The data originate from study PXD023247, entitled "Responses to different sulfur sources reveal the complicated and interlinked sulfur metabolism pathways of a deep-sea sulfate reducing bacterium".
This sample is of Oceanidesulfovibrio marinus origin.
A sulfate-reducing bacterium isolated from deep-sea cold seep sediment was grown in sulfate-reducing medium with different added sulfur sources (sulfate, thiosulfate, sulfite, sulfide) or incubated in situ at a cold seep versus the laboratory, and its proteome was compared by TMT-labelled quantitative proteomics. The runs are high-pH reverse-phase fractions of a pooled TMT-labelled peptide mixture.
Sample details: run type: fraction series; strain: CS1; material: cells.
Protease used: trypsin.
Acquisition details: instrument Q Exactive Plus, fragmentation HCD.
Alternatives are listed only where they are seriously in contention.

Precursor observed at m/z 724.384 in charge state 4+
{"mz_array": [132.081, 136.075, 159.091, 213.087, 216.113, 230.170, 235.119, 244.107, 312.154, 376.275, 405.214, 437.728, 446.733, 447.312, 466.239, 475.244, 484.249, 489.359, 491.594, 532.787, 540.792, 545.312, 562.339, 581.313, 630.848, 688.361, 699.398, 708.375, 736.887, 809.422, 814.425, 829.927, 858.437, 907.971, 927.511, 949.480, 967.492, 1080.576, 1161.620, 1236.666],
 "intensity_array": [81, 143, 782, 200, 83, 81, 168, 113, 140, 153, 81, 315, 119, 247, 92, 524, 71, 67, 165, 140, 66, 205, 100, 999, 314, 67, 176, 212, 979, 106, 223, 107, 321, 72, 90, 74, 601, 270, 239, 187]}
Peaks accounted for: y8++ (581.31); y11++ (736.89); imm(W) (159.09); b7 (967.49); y13++ (858.44); y9++ (630.85); b8 (1080.58); y2 (447.31); y8 (1161.62); y5 (814.43); b4 (708.38); b3 (545.31); PD internal (213.09); b10 (1236.67); y4 (699.40); PH internal (235.12); y11+++ (491.59); y1 (376.28); imm(Y) (136.08); PDV internal (312.15); y7++ (532.79); GW internal (244.11); y12++ (829.93); b5 (809.42); y3 (562.34); y6 (927.51); GW-CO internal (216.11); intact tag (230.17); b7-H2O (949.48); y14++ (907.97); y10++ (688.36)
Suggested sequence: (+229.16)-DSIYTTGLVGWPDVPHIDHDAK(+229.16)
Confidence: almost certain, 99%
Elemental formula: C126[13C]8H202N30[15N]2O39
Monoisotopic mass: 2893.5016 Da